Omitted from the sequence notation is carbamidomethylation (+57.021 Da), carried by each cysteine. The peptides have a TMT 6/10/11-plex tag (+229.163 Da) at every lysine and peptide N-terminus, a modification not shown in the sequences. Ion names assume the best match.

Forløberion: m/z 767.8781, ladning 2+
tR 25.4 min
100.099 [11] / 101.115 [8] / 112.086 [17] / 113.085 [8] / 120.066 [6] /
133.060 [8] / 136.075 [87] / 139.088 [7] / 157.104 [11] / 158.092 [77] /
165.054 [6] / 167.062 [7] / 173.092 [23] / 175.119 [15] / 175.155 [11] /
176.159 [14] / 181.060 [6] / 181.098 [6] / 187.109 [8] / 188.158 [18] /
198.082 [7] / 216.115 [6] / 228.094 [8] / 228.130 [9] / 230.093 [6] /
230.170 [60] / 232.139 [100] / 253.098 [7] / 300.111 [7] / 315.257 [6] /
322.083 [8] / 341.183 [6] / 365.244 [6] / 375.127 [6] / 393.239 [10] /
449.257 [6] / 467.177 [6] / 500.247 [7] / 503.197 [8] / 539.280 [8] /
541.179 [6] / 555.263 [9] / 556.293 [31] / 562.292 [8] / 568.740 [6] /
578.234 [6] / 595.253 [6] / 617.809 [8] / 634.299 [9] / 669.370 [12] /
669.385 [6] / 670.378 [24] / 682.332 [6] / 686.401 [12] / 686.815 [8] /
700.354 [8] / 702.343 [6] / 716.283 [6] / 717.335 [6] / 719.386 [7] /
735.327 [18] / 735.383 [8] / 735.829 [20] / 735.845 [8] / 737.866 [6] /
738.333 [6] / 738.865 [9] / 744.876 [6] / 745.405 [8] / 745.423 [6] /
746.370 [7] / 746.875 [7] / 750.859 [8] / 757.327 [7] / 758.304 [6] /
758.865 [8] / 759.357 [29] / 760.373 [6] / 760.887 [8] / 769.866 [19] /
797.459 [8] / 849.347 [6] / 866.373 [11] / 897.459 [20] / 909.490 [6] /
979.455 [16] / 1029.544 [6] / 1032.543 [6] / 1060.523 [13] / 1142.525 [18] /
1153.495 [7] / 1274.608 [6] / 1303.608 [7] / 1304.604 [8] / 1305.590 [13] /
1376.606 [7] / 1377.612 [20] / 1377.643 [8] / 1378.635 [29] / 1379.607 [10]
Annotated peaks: {"y1 +R": 175.12, "y2 +G": 232.14, "y7": 866.37, "y8 +L": 979.46, "y9 +Y": 1142.53, "b1 +Y": 393.24, "b2 +Y": 556.29, "b3 +L": 669.39, "b5 +NN": 897.46, "b6 +Y": 1060.52, "b8 +QD": 1303.61, "y1-NH3": 158.09, "y7-NH3": 849.35, "a1": 365.24, "parent-H2O²⁺": 758.87, "parent-NH3²⁺": 759.36, "R-NH3 immonium": 112.09, "Y immonium": 136.08, "cleaved tag": 230.17, "b8 isotope": 1304.60}
Top candidate: YYLNNYQDGR
Chance of being right: 0.99
Chemical formula: C66[13C]4H100N17[15N]O21
Error: +0.1 ppm
Bond coverage: 7 of 9
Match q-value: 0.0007
Measured neutral mass: 1533.742 Da

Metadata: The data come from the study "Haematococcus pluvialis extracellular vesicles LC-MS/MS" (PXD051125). The sample: organism: Haematococcus pluvialis; material: extracellular vesicles from culture medium; treatment: high light (350 µmol/m2/s) and sodium acetate (45 mM) stress; extract: exosome protein extraction kit, tryptic peptides; method: TMT labelling, HPLC fractionation, LC-MS/MS. Proteins were subjected to digestion with trypsin.